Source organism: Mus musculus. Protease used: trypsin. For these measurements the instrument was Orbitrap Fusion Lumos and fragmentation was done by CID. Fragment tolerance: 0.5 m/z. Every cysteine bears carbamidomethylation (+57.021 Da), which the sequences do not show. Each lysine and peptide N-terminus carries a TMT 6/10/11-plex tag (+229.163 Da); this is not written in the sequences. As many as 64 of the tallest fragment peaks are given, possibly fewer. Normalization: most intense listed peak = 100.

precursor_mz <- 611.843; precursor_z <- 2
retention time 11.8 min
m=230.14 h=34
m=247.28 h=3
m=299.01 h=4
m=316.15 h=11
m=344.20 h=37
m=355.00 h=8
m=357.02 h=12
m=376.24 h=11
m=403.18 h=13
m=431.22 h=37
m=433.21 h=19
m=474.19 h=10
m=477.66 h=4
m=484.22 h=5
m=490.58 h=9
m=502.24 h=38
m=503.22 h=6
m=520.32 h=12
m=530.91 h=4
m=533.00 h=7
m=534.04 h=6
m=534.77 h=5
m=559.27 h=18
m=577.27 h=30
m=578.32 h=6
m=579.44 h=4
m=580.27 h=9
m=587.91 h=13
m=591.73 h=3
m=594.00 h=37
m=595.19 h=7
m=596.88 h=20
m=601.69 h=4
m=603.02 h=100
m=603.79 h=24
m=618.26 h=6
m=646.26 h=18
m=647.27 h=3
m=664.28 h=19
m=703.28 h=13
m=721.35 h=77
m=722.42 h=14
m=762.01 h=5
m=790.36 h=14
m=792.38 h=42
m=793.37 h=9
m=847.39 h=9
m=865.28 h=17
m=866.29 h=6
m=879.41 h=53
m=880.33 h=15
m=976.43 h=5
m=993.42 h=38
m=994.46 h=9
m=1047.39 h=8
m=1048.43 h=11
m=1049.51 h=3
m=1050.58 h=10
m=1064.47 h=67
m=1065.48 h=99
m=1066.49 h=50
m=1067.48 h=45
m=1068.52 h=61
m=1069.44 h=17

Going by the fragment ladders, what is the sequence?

Neutral precursor mass: 1221.671 Da, from m/z 611.843 at charge 2+.

Start at 19.018 (water plus a proton) and follow the y series from the C-terminus:
y1 376.24: +357.22 = K(+229.16)
y2 433.21: +56.97 = G
y3 520.32: +87.11 = S
y4 577.27: +56.95 = G
y5 664.28: +87.01 = S
y6 721.35: +57.07 = G
y7 792.38: +71.03 = A
y8 879.41: +87.03 = S
Remainder from the last y ion to MH+: 343.27 = N with the terminal +229.16

b-ion ladder, read starting at the N-terminus, from a single proton (1.007):
b1 344.20: +343.19 = N with the terminal +229.16
b2 431.22: +87.02 = S
b3 502.24: +71.02 = A
b4 559.27: +57.03 = G
b5 646.26: +86.99 = S
b6 703.28: +57.02 = G
b7 790.36: +87.08 = S
b8 847.39: +57.03 = G
(MH+ - H2O) less the final b ion: 357.28 = K(+229.16)

Peptide match NSAGSGSGK; calc. mass 1221.672 Da.

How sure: 0.99
Ions assigned: 316.15 -> a(1)+; 344.20 -> b(1)+; 376.24 -> y(1)+; 403.18 -> a(2)+; 431.22 -> b(2)+; 433.21 -> y(2)+; 474.19 -> a(3)+; 484.22 -> b(3)-H2O+; 502.24 -> b(3)+; 520.32 -> y(3)+; 559.27 -> b(4)+; 577.27 -> y(4)+; 578.32 -> y(4)+ isotope; 603.02 -> precursor-H2O++; 618.26 -> a(5)+; 646.26 -> b(5)+; 664.28 -> y(5)+; 703.28 -> b(6)+; 721.35 -> y(6)+; 722.42 -> y(6)+ isotope; 790.36 -> b(7)+; 792.38 -> y(7)+; 793.37 -> y(7)+ isotope; 847.39 -> b(8)+; 879.41 -> y(8)+; 880.33 -> y(8)+ isotope